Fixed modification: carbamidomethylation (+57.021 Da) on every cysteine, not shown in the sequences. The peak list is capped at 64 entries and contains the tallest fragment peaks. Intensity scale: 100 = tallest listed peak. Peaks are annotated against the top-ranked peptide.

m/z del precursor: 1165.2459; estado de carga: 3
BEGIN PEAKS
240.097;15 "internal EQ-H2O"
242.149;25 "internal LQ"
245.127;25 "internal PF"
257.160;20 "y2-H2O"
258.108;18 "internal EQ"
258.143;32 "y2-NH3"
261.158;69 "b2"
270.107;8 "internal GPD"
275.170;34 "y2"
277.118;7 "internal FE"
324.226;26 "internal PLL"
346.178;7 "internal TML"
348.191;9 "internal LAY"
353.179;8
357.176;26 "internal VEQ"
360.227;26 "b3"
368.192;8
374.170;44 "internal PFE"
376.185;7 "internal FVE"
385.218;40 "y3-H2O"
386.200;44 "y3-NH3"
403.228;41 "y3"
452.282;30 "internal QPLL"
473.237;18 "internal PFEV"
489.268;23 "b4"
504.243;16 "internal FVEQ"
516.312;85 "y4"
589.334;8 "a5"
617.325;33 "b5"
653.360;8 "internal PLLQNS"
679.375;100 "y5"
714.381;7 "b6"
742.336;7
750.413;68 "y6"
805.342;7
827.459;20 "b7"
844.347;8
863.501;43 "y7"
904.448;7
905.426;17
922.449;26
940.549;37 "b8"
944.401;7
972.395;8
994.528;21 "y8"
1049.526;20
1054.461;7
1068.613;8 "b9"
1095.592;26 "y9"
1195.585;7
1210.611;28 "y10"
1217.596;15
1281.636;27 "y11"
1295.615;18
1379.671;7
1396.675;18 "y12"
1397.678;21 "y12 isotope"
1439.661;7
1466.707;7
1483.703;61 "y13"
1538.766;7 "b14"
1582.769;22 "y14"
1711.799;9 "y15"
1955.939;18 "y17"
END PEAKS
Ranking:
1. LFVEQPLLQNSGPDPFEVSDADTMLAYLQQK	0.99
PTMs: none
Formula: C157H241N37O51S
Error: +1.0 ppm
Explained intensity: 87%
Backbone bonds with an ion: 23 of 30
Protein match: Peroxiredoxin (PHATRDRAFT_22388, B7G6X0)
Measured neutral mass: 3492.716 Da

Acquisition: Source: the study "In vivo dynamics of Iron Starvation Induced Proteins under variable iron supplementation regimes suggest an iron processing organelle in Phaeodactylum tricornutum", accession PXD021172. The sample comes from Phaeodactylum tricornutum. Proteolysis was carried out with trypsin. Note that the instrument was Q Exactive Plus.